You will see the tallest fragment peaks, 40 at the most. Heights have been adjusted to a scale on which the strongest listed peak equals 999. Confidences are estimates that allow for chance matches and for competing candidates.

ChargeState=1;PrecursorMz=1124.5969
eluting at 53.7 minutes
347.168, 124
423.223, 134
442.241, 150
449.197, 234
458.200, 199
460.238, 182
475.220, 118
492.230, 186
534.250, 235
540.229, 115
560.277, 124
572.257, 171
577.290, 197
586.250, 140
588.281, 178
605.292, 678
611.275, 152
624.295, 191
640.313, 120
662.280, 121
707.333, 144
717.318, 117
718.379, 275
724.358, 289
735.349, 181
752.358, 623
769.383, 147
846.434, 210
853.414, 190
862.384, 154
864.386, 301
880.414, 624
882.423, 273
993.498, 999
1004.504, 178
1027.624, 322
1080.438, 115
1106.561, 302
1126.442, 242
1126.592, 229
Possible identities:
* LYEQAFQLL (65%)
* RDGYLFQLL (30%)
More than one peptide fits the precursor and some of the fragments.
Ion assignments for the first candidate:
347.168, 124 [internal-QAF]
423.223, 134 [none]
442.241, 150 [none]
449.197, 234 [none]
458.200, 199 [none]
460.238, 182 [none]
475.220, 118 [internal-QAFQ]
492.230, 186 [none]
534.250, 235 [b4]
540.229, 115 [none]
560.277, 124 [none]
572.257, 171 [none]
577.290, 197 [a5]
586.250, 140 [none]
588.281, 178 [none]
605.292, 678 [b5]
611.275, 152 [none]
624.295, 191 [none]
640.313, 120 [none]
662.280, 121 [none]
707.333, 144 [none]
717.318, 117 [none]
718.379, 275 [none]
724.358, 289 [a6]
735.349, 181 [none]
752.358, 623 [b6]
769.383, 147 [none]
846.434, 210 [none]
853.414, 190 [none]
862.384, 154 [none]
864.386, 301 [none]
880.414, 624 [b7]
882.423, 273 [none]
993.498, 999 [b8]
1004.504, 178 [none]
1027.624, 322 [none]
1080.438, 115 [none]
1106.561, 302 [none]
1126.442, 242 [none]
1126.592, 229 [none]

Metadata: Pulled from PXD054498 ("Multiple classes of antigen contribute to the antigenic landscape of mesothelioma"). In terms of species, the sample is from Homo sapiens. Recorded for this sample: material: pleural effusion cells; clinical group: epithelioid malignant pleural mesothelioma; extract: HLA class I peptides (W6/32 immunoprecipitation). No enzymatic digestion preceded the measurement of these peptides. Recorded on Bruker Daltonics timsTOF series.